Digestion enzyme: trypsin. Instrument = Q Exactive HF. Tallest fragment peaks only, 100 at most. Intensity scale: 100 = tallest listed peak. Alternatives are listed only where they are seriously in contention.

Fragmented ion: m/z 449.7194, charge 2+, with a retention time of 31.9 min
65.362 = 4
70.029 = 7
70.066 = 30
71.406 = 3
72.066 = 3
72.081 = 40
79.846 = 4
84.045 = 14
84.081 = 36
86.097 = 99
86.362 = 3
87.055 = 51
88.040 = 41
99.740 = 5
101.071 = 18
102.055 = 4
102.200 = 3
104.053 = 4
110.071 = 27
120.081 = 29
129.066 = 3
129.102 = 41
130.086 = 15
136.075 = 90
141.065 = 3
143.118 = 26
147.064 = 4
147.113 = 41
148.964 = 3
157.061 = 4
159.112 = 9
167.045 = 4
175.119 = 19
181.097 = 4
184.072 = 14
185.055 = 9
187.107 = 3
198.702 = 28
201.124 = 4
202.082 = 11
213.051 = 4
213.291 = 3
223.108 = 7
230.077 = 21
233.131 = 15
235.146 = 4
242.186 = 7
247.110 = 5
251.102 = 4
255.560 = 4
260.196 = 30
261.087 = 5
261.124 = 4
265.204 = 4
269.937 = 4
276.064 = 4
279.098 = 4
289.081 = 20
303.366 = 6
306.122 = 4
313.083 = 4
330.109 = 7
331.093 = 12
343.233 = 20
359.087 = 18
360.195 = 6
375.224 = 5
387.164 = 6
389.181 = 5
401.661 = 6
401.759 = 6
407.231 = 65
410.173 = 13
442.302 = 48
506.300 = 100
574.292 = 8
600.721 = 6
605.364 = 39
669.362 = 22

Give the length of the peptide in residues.
Peptide length = 7 residues.

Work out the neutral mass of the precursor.
With 1.00728 as the proton mass, (m/z − 1.00728) × 2 = 897.424 Da.

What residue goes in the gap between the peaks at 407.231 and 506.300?
They sit 99.069 apart, and that matches valine (V) (residue mass 99.068).

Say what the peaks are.
147.113 y(1) +K, 260.196 y(2) +I, 407.231 y(3) +M[Oxidation], 506.300 y(4) +V, 669.362 y(5) +Y, 230.077 b(2) +ND, 129.102 y(1)-18, 130.086 y(1)-17, 242.186 y(2)-18, 343.233 y(3)-64, 442.302 y(4)-64, 605.364 y(5)-64, 213.051 b(2)-17, 87.055 a(1), 202.082 a(2), 233.131 internal M[Oxidation]I-28, 247.110 internal VM[Oxidation], 251.102 internal DY-28, 261.124 internal M[Oxidation]I, 279.098 internal DY, 360.195 internal VM[Oxidation]I, 410.173 internal YVM[Oxidation], 72.081 immonium V, 84.081 immonium K-17, 86.097 immonium L/I, 88.040 immonium D, 104.053 immonium M, 136.075 immonium Y

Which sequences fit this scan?
NDYVM[Oxidation]IK
Certainty: 0.99

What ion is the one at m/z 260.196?
You are looking at y(2) at m/z 260.196, which corresponds to the last 2 residues (IK), charge 1+.

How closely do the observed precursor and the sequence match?
The mass error is -2.6 ppm, as the calculated m/z is 449.7206.

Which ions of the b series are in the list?
b2.

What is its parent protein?
Putative 60s ribosomal protein L3 (A0A3Q0KFH7), residues 344 to 350.